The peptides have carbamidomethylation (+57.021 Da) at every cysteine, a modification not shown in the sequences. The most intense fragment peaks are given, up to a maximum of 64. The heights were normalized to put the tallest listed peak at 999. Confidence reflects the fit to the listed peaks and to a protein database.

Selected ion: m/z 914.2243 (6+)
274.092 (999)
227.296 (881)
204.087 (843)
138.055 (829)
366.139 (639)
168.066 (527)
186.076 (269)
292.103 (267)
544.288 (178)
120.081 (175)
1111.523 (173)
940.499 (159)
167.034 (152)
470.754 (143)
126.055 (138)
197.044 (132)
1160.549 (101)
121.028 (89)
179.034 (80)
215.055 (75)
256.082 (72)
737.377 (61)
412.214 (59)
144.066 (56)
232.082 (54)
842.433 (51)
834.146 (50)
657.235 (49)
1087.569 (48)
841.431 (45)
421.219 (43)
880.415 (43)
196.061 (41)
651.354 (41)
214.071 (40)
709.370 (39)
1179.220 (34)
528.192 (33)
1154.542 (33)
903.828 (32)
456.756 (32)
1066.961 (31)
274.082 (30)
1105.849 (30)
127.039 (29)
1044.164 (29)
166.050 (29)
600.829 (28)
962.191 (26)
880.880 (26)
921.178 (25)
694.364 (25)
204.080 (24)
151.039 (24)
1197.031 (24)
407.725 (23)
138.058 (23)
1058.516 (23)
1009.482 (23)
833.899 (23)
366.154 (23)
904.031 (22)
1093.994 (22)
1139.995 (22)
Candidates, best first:
1. RHAELSFVFLTDGVTGNDSLHESAHSM[+15.9949]R with an N-glycan of about 2351 Da, composition not settled - fairly high, 90%
Ions assigned:
274.092 (999) ?
227.296 (881) ?
204.087 (843) ox HexNAc
138.055 (829) ox HexNAc fragment
366.139 (639) ox HexHexNAc
168.066 (527) ox HexNAc-2H2O
186.076 (269) ox HexNAc-H2O
292.103 (267) ?
544.288 (178) b9++
120.081 (175) imm F
1111.523 (173) Y1+++
940.499 (159) b8
167.034 (152) ?
470.754 (143) b8++
126.055 (138) ?
197.044 (132) ?
1160.549 (101) ?
121.028 (89) ?
179.034 (80) ?
215.055 (75) ?
256.082 (72) ?
737.377 (61) b13++
412.214 (59) b7-H2O++
144.066 (56) ox HexNAc fragment
232.082 (54) ?
842.433 (51) ?
834.146 (50) Y1++++ 13C
657.235 (49) ?
1087.569 (48) b9
841.431 (45) b7
421.219 (43) b7++
880.415 (43) ?
196.061 (41) ?
651.354 (41) b11++
214.071 (40) ?
709.370 (39) ?
1179.220 (34) Y2+++
528.192 (33) ox Hex2HexNAc
1154.542 (33) ?
903.828 (32) ?
456.756 (32) ?
1066.961 (31) ?
274.082 (30) ?
1105.849 (30) ?
127.039 (29) ?
1044.164 (29) ?
166.050 (29) ?
600.829 (28) b10++
962.191 (26) ?
880.880 (26) ?
921.178 (25) ?
694.364 (25) b6
204.080 (24) ?
151.039 (24) ?
1197.031 (24) ?
407.725 (23) ?
138.058 (23) ?
1058.516 (23) ?
1009.482 (23) ?
833.899 (23) Y1++++
366.154 (23) ?
904.031 (22) ?
1093.994 (22) ?
1139.995 (22) ?

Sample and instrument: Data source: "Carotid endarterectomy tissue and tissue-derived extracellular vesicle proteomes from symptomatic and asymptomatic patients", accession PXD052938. Taxon: Homo sapiens. Enzymatic digestion was performed using trypsin. Mass spectrometer: Orbitrap Exploris 480. Fragmentation method: HCD.